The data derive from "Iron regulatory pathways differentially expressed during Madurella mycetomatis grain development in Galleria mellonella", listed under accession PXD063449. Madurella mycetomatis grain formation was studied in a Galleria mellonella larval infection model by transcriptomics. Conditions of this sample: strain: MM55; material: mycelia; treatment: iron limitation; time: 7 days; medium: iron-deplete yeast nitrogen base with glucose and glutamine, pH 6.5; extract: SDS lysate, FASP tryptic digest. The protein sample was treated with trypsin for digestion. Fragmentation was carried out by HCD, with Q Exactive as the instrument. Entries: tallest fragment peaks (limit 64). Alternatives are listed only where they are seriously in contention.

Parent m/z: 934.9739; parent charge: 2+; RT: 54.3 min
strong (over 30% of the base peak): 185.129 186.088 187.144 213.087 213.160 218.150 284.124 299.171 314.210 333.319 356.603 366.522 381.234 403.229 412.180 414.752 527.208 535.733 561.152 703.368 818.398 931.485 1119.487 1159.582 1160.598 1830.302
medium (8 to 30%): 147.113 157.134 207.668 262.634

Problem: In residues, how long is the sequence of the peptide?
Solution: The peptide is 18 residues long.

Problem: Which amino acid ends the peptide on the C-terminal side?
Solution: Lysine, written K.

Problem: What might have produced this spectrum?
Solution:
1. LANPDAQDILDTAQNAAK: 0.99

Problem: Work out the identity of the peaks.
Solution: y1 = 147.113, a2 = 157.134, b2 = 185.129, y2 = 218.150, internal-PDA = 284.124, b3 = 299.171, y4 = 403.229, internal-PDAQ = 412.180, internal-PDAQD = 527.208, y7 = 703.368, y8 = 818.398, y9 = 931.485, y11 = 1159.582

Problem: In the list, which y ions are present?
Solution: y1, y2, y4, y7, y8, y9 and y11.